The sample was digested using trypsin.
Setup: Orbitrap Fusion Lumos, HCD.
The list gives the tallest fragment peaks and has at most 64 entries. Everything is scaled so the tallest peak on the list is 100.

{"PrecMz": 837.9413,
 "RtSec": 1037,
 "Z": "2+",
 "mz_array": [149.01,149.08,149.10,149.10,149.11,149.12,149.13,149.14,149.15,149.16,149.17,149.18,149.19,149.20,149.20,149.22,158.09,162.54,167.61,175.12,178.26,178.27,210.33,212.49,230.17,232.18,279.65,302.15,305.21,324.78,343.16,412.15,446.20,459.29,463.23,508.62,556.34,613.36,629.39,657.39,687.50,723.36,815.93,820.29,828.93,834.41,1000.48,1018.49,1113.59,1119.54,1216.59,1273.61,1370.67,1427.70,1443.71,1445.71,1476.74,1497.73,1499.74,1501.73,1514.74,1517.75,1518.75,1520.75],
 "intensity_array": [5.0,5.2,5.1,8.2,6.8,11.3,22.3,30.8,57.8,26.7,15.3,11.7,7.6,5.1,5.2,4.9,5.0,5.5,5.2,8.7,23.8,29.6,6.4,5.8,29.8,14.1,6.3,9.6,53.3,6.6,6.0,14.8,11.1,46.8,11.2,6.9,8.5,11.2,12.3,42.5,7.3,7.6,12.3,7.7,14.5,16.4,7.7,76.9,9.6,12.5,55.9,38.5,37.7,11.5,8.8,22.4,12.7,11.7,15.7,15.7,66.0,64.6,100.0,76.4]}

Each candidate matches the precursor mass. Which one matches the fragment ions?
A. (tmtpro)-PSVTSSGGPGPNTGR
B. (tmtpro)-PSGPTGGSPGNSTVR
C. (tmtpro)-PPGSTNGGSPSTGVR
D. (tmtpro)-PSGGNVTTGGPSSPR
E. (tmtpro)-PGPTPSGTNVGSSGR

E, i.e. (tmtpro)-PGPTPSGTNVGSSGR. Matched b and y ions stand at 2 for A, 2 for B, 4 for C, 2 for D and 11 for E.

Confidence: 0.99
Peak identities:
y1-NH3: 158.09
y1: 175.12
y3-NH3: 302.15
intact tag: 305.21
int. TPSG: 343.16
y5-NH3: 446.20
b2: 459.29
y5: 463.23
b3: 556.34
a4: 629.39
b4: 657.39
precursor-H2O^2: 828.93
y9: 834.41
y11-H2O: 1000.48
y11: 1018.49
b9: 1113.59
y12: 1119.54
y13: 1216.59
y14: 1273.61